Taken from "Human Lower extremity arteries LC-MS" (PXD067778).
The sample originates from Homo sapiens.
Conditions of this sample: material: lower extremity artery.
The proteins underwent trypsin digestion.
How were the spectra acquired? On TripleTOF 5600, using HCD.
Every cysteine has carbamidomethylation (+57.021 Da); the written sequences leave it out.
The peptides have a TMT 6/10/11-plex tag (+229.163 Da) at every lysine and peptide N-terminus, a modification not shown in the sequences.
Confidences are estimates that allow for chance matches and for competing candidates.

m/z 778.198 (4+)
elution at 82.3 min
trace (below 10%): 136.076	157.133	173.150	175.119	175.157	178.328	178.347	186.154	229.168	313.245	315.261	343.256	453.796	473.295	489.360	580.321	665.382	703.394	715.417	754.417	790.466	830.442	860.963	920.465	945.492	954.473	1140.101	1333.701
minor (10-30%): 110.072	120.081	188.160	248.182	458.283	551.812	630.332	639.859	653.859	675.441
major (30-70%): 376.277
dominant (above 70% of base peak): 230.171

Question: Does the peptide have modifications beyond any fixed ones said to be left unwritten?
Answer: No modifications to list.

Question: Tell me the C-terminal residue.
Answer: Lysine (K).

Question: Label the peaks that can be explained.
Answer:
- 120.081: immonium F
- 230.171: whole tag
- 315.261: a1
- 343.256: b1
- 376.277: y1
- 458.283: b2
- 489.360: y2
- 551.812: b6++
- 580.321: b7++
- 630.332: b4
- 653.859: b8++
- 675.441: y3
- 703.394: b9++
- 715.417: internal DELK
- 790.466: y4
- 860.963: b12++

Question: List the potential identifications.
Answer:
1. IDGDKDGFVTVDELKDWIK (confidence 99%)

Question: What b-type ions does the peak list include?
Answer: b1, b2, b4, b6, b7, b8, b9 and b12.